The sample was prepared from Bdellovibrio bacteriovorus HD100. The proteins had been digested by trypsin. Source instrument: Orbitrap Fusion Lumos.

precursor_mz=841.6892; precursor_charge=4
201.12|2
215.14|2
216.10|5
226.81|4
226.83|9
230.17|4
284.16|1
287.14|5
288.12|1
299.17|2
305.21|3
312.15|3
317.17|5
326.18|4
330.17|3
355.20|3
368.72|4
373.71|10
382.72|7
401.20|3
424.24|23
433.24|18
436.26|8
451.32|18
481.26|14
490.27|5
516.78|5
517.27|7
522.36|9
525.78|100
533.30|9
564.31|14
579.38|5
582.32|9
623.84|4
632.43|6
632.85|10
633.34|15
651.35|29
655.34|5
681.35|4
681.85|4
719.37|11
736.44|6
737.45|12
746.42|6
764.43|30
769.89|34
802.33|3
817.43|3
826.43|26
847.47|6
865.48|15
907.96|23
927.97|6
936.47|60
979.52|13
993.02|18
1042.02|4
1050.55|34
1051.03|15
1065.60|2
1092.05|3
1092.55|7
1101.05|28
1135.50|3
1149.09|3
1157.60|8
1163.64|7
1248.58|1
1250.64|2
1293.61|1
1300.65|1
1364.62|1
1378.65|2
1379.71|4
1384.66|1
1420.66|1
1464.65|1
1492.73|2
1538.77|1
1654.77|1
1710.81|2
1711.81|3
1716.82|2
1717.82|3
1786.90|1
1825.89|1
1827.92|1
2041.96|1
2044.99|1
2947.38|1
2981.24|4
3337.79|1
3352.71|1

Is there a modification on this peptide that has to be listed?
Yes; a TMTpro tag on the N-terminus and a TMTpro tag on K25.

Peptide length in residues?
25 residues.

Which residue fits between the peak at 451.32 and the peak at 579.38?
Gap of 128.06 observed, consistent with residue mass 128.06 for glutamine (Q).

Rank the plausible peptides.
* (+304.21)-MQSITNALTDLGYLTQEDRGDGTQK(+304.21): 99%

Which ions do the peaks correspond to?
y14^2 (936.47) | y11^2 (769.89) | b4 (764.43) | b3 (651.35) | y17^2 (1101.05) | y12^2 (826.43) | y13^2 (907.96) | y15^2 (993.02) | y1 (451.32) | b3-H2O (633.34) | b5 (865.48) | b2 (564.31) | b6 (979.52) | y4 (737.45) | y10^2 (719.37) | y7^2 (533.30) | y18^2 (1157.60) | b1 (436.26) | b8 (1163.64) | y17-NH3^2 (1092.55) | b5-H2O (847.47) | a4 (736.44) | y14-NH3^2 (927.97) | b4-H2O (746.42) | int. QS (216.10) | y9^2 (655.34) | int. TNA (287.14) | y2 (579.38) | y16-NH3^2 (1042.02) | b10 (1379.71) | int. LTD (330.17) | y12-H2O^2 (817.43) | y17-H2O^2 (1092.05) | int. LTD-H2O (312.15) | y18-NH3^2 (1149.09) | int. ALTD (401.20) | cleaved tag (305.21) | int. IT (215.14) | y7 (1065.60) | int. SI (201.12) | int. NAL (299.17) | y11 (1538.77) | y21^2 (1300.65)

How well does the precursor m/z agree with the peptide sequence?
Since the calculated m/z is 841.6891, the error works out to +0.1 ppm.